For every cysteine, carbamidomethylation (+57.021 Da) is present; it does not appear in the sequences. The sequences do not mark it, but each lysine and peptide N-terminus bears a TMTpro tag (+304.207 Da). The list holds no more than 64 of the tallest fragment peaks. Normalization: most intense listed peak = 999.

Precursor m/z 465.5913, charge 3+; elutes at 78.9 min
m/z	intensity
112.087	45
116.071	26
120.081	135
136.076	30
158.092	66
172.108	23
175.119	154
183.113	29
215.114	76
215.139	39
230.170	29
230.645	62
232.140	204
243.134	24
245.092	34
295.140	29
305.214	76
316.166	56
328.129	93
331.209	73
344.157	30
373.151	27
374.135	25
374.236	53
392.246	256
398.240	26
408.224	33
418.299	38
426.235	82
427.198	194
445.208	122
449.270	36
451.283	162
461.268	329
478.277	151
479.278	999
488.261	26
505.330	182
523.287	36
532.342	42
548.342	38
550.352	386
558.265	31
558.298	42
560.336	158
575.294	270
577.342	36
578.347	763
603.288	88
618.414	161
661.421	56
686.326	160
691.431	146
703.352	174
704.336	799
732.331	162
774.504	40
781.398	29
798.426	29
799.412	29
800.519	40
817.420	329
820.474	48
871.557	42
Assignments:
175.12 y1 +R
232.14 y2 +G
331.21 y3 +V
478.28 y4 +F
575.29 y5 +N(-nh3)
704.34 y6 +E
817.42 y7 +L
392.25 b1 +S
479.28 b2 +S
578.35 b3 +V
691.43 b4 +L
820.47 b5 +E
158.09 y1-NH3
215.11 y2-NH3
558.27 y5-NH3
686.33 y6-H2O
344.16 y6-NH3(2+)
799.41 y7-H2O
461.27 b2-H2O
560.34 b3-H2O
451.28 a2
550.35 a3
215.14 internal LE-CO
243.13 internal LE
245.09 internal N(-nh3)F
374.14 internal EN(-nh3)F
112.09 R-NH3 immonium
120.08 F immonium
305.21 whole tag
Match: SSVLEN(-nh3)FVGR (confidence 90%)
Modifications: ammonia loss on N6 | Theoretical neutral mass: 1393.7526 Da | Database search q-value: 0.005 | Measured neutral mass: 1393.752 Da | Residues whose order the peaks leave open: none

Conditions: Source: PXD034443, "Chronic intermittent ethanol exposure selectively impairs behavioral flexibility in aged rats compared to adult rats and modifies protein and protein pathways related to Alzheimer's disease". Sample from Rattus norvegicus. Sample conditions: material: hippocampus; time: young adult (8 weeks old at start); tmt mix: ethanol gavage and water gavage rats; fraction: 9. The sample was digested using trypsin. Acquired on Q Exactive HF.